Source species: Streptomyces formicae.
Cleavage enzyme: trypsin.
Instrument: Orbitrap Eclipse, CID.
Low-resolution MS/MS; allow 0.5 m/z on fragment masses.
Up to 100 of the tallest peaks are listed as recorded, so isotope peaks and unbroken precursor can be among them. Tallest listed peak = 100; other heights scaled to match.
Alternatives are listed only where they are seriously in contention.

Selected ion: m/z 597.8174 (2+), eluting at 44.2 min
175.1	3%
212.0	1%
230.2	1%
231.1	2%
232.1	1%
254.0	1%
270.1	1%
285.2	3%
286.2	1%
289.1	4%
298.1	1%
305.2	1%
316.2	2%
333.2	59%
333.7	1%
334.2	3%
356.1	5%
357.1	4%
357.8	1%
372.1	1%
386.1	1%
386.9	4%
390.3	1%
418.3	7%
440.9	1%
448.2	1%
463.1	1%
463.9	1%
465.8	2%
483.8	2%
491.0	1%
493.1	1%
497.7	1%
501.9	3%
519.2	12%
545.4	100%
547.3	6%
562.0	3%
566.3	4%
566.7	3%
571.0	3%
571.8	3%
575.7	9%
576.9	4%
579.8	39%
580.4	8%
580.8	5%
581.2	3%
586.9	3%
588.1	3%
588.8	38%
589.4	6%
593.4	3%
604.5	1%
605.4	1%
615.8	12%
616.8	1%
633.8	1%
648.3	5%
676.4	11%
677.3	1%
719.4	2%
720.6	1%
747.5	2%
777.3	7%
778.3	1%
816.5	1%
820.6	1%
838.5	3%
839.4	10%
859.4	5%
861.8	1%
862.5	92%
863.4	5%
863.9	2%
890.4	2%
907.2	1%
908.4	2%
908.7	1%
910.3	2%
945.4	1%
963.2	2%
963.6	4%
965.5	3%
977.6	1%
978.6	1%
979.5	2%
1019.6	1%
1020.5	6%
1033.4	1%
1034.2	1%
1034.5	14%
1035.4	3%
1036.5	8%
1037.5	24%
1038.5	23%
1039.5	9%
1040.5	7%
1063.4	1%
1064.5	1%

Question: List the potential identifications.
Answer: [+304.2071]-LEEADTGR
Probability correct: 99%

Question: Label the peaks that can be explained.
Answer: y1 175.1, y3 333.2, b1 418.3, y5 519.2, b2 547.3, precursor-H2O 2+ 588.8, b3 676.4, b3 isotope 677.3, a4 719.4, y7 777.3, y7 isotope 778.3, b5 862.5, b5 isotope 863.4, b6 963.6, b7 1020.5

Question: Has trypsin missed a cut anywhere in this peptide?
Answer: Missed cleavages: none.